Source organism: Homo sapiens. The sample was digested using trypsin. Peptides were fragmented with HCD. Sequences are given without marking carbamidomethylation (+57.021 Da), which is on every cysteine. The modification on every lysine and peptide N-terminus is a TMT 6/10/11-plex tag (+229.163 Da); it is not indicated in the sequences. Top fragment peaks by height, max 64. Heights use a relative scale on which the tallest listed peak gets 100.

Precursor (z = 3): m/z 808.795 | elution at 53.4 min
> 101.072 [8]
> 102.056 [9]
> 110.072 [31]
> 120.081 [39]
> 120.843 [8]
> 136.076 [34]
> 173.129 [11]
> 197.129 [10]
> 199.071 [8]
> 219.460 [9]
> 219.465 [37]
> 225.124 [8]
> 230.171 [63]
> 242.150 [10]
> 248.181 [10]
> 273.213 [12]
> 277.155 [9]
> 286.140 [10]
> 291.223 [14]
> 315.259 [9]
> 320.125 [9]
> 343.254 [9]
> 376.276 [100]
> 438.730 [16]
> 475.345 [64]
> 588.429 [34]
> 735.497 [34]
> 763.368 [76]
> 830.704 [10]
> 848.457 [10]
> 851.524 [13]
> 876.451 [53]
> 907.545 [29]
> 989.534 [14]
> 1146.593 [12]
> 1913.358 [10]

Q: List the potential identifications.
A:
1. IMCEILSSLQIGDFLVK: 99%

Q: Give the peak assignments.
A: 101.072 immonium Q | 102.056 immonium E | 120.081 immonium F | 230.171 whole tag | 242.150 internal-LQ | 286.140 internal-IGD | 315.259 a1 | 320.125 internal-GDF | 343.254 b1 | 376.276 y1 | 475.345 y2 | 588.429 y3 | 735.497 y4 | 763.368 b4 | 848.457 a5 | 876.451 b5 | 907.545 y6 | 989.534 b6

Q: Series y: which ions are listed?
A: y1, y2, y3, y4 and y6.

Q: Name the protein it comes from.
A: Histidine--tRNA ligase, cytoplasmic (HARS1, P12081), residues 194 to 210.

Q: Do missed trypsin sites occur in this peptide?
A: None present.

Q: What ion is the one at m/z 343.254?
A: The m/z 343.254 peak is b1, meaning the first residue (I), charge 1+.